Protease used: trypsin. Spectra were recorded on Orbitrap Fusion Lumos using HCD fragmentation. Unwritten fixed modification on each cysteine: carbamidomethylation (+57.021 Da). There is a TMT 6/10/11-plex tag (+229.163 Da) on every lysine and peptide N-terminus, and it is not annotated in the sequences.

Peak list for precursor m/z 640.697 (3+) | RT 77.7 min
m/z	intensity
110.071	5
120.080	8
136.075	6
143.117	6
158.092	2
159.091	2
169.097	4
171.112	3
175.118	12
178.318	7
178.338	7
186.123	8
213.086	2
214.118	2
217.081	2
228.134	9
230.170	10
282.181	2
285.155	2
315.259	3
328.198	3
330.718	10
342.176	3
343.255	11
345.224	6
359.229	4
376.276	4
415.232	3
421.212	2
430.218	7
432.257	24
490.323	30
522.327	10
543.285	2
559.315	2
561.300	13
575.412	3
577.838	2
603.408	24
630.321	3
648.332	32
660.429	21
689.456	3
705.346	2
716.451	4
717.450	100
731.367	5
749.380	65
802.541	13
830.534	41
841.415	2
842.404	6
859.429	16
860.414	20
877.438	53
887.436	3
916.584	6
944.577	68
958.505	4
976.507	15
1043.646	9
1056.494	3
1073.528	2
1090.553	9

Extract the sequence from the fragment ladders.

The uncharged mass of the precursor at m/z 640.697 (3+) is 1919.069 Da.

y ions in order from the C-terminus, measured from water plus a proton (19.018):
y1 175.118: +156.100 = R
y3 345.224: +170.106 = a mass that would fit A + V, or G + L/I
y4 432.257: +87.033 = S
y5 561.300: +129.043 = E
y6 648.332: +87.032 = S
y7 749.380: +101.048 = T
y8 877.438: +128.058 = Q
y9 976.507: +99.069 = V
y10 1090.553: +114.046 = N
Mass difference, last y ion to MH+: 829.52 = an unread stretch

b-ion series, N-terminus onward, starting at 1.007 (a proton):
b1 343.255: +342.248 = L/I with the terminal +229.16
b2 490.323: +147.068 = F
b3 603.408: +113.085 = L/I
b4 660.429: +57.021 = G
b5 717.450: +57.021 = G
b6 830.534: +113.084 = L/I
b7 944.577: +114.043 = N
b8 1043.646: +99.069 = V

The steps fix LFLGGLNVQTSES(170.106 Da)R, where a mass stands for residues that they leave open. Mass does not tell L from I, so L stands for either.

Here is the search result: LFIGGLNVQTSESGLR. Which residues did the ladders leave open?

Gap 170.106 -> GL (170.106)
Total: 1919.068 Da calculated, 1919.069 Da from the precursor.

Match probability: 99%
Explained peaks: y1 175.118, y3 345.224, y4 432.257, y5 561.300, y6 648.332, y7 749.380, y8 877.438, y9 976.507, y10 1090.553, b1 343.255, b2 490.323, b3 603.408, b4 660.429, b5 717.450, b6 830.534, b7 944.577, b8 1043.646, y1-17 158.092, y3-17 328.198, y4-17 415.232, y5-18 543.285, y6-18 630.321, y7-18 731.367, y8-18 859.429, y8-17 860.414, y8-18^2 430.218, y9-18 958.505, y10-17 1073.528, a1 315.259, a3 575.412, a5 689.456, a6 802.541, a7 916.584, internal-IG-28 143.117, internal-IG 171.112, internal-NV-28 186.123, internal-NV 214.118, internal-SE 217.081, internal-LN 228.134, internal-GLN 285.155, internal-NVQ 342.176, imm F 120.080, tag ion 230.170